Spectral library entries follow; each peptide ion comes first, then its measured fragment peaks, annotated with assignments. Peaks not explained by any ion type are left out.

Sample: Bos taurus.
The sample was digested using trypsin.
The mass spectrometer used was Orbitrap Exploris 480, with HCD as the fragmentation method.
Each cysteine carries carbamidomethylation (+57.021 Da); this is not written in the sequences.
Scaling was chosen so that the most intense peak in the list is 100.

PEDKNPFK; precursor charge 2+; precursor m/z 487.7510
120.081 48 immonium F
129.102 91 y1-H2O
130.086 50 y1-NH3
147.113 78 y1
199.108 79 a2
227.103 44 b2
294.181 23 y2
332.650 44 b6-NH3++
341.164 13 b6++
342.128 21 b3
391.234 87 y3
470.226 17 b4
505.277 27 y4
566.256 23 b5-H2O
567.237 13 b5-NH3
584.268 33 b5
633.372 31 y5
748.403 74 y6
859.431 18 y7-H2O
860.423 11 y7-NH3
877.441 100 y7
Assignment confidence: confident, 99%

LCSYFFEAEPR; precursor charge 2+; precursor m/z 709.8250
120.081 77 immonium F
133.043 19 immonium C(cam)
136.076 40 immonium Y
175.119 33 y1
201.087 15 int EA
246.127 22 a2
255.145 19 y2-NH3
272.172 61 y2
274.121 37 b2
301.151 10 y5++
343.144 11 b3-H2O
361.153 13 b3
411.134 11 int CSY
472.251 22 y4
601.296 19 y5
748.362 60 y6
895.432 56 y7
1058.492 32 y8
1145.526 100 y9
1305.558 10 y10
Assignment confidence: confident, 99%